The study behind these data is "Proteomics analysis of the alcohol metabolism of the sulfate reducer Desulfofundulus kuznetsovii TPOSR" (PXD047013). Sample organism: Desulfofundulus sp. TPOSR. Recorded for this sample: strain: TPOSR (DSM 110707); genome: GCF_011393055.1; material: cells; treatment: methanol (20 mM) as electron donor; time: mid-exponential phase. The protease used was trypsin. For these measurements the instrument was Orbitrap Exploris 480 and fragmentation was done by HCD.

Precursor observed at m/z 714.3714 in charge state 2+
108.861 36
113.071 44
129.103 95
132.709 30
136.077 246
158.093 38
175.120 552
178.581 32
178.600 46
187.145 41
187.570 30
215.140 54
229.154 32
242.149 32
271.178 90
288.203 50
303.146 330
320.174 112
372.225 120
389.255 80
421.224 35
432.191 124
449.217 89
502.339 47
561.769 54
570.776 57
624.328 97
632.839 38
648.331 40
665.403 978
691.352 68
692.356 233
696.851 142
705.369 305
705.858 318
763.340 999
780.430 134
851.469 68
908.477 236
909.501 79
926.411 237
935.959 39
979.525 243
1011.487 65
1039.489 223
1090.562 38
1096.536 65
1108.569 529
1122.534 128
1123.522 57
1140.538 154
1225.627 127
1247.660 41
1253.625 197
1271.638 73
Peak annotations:
y1	175.120
y2	288.203
y3	389.255
y4	502.339
y5	665.403
y6	780.430
y7	851.469
y9	979.525
y10	1108.569
y11^2+	632.839
b2	320.174
b3	449.217
b7	763.340
b8	926.411
b9	1039.489
b10	1140.538
b10^2+	570.776
b11	1253.625
y1-NH3	158.093
y2-NH3	271.178
y3-NH3	372.225
y10-H2O	1090.562
y11-NH3^2+	624.328
b2-NH3	303.146
b3-NH3	432.191
b10-H2O	1122.534
b10-NH3	1123.522
b10-H2O^2+	561.769
a3	421.224
a11	1225.627
precursor-H2O^2+	705.369
precursor-NH3^2+	705.858
int(IT-CO)	187.145
int(IT)	215.140
Imm-Y	136.077
Best candidate: YREAGADYITIR
Chance of being right: 99%
Modifications: none | Elemental formula: C63H98N18O20 | Theoretical neutral mass: 1426.7205 Da | Share of listed intensity explained: 83% | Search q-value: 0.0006 | Protein match: [methyl-Co(III) methanol-specific corrinoid protein]:coenzyme M methyltransferase (SAMN02745219_02139, A0A1M6HX35) | Location: 194-205 | Residues the ladder does not order: A4-G5